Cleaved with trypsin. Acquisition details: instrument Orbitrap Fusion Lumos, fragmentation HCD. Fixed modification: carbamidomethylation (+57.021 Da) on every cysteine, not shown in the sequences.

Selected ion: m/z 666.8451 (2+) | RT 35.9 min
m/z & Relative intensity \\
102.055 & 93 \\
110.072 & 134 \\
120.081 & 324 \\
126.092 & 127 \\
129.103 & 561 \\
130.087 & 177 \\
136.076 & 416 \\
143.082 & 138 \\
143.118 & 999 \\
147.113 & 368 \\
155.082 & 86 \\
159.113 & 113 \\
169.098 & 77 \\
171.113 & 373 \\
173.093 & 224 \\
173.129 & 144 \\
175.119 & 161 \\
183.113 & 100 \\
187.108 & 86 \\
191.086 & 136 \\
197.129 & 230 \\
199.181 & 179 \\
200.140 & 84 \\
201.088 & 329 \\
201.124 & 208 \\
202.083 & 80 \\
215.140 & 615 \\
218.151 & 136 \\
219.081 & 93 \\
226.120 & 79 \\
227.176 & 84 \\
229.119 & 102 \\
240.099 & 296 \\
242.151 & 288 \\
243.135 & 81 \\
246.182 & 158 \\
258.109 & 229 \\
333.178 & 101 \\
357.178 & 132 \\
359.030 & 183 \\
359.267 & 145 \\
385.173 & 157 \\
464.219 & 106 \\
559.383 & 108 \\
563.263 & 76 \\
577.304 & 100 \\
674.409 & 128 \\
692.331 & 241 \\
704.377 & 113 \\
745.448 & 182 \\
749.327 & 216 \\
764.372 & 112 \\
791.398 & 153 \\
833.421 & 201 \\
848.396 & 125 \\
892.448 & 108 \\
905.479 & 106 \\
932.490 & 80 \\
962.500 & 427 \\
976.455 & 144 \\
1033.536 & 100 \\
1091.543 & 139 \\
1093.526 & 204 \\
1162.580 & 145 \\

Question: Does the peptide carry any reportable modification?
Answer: Yes. Modification(s): deamidation on N8.

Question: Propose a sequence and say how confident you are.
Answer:
1. GIAEGCAN[+0.9840]SILVK 99%

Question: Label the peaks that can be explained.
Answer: 147.113 -> y(1), 246.182 -> y(2), 359.267 -> y(3), 559.383 -> y(5), 674.409 -> y(6), 745.448 -> y(7), 905.479 -> y(8), 962.500 -> y(9), 1091.543 -> y(10), 1162.580 -> y(11), 171.113 -> b(2), 242.151 -> b(3), 129.103 -> y(1)-18, 130.087 -> y(1)-17, 143.118 -> a(2), 240.099 -> internal-AEG-18, 258.109 -> internal-AEG, 102.055 -> imm. E

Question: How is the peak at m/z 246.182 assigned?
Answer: mz=246.182; ion=y(2); description=the last 2 residues (VK), charge 1+